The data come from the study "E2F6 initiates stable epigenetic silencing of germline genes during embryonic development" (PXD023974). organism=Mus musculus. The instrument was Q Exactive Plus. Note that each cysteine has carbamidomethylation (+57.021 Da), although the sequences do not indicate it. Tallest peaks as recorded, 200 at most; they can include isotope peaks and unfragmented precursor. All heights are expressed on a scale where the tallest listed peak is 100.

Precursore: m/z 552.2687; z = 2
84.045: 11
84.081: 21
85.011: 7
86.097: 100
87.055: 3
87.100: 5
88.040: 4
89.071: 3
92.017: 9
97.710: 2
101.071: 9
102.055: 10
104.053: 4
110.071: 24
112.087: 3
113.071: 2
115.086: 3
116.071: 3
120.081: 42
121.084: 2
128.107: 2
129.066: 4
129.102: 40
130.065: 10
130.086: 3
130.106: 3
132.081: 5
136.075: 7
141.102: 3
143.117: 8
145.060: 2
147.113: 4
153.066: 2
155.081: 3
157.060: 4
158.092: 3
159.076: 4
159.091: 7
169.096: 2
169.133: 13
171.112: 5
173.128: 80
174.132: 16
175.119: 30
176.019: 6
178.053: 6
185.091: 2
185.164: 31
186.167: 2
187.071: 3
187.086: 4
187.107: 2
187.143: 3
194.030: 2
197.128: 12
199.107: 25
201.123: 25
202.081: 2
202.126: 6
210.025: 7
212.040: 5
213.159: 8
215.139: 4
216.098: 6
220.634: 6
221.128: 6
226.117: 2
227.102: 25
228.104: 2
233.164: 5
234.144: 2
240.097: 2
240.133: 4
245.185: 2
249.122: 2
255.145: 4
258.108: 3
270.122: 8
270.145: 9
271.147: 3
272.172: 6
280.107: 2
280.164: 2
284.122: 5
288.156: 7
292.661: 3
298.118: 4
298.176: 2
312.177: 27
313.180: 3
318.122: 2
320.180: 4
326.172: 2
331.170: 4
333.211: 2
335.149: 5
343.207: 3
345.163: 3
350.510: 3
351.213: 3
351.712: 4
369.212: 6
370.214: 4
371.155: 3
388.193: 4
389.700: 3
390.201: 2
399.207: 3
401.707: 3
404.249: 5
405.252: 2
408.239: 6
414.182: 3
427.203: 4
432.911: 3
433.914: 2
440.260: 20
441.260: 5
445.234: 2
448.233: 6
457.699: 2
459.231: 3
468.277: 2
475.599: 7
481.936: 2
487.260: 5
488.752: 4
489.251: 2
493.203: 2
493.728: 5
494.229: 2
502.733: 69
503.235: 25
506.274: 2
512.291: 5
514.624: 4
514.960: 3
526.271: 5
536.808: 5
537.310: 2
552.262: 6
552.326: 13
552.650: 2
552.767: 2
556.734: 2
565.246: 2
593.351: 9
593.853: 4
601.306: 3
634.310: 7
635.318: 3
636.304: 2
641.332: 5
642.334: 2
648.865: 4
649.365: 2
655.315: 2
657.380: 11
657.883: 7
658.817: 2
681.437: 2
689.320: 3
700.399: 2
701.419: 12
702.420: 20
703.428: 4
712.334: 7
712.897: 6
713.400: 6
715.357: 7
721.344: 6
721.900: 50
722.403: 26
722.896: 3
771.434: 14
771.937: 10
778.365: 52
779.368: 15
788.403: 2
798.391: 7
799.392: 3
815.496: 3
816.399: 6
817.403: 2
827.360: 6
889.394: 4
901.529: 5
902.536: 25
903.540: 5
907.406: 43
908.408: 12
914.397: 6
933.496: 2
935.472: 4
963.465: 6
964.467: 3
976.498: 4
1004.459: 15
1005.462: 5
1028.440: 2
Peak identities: y1 (175.119), y2 (335.149), y3 (448.233), y4 (634.310), y5 (721.344), y6 (778.365), y7 (907.406), y8 (1004.459), y8^2 (502.733), b2 (197.128), b3 (326.172), y1-17 (158.092), y2-17 (318.122), y7-18 (889.394), y8-18^2 (493.728), a2 (169.133), a3 (298.176), p^2 (552.262), internal-PEG (284.122), internal-PEGS (371.155), imm(E-18) (84.045), imm(L/I) (86.097), imm(E) (102.055), imm(R-17) (112.087), imm(W) (159.091), imm(L/I)+i (87.100), y8-18^2+i (494.229), y8^2+i (503.235), p^2+i (552.767), y4+i (635.318), y6+i (779.368), y7+i (908.408), y8+i (1005.462)
Best candidate: VPEGSWLCR (0.99)
Monoisotopic mass: 1102.5230 Da | Precursor mass error: -0.1 ppm | Cleavages seen: 8 of 8 | Protein's organism: Mus musculus | Residues whose order the peaks leave open: none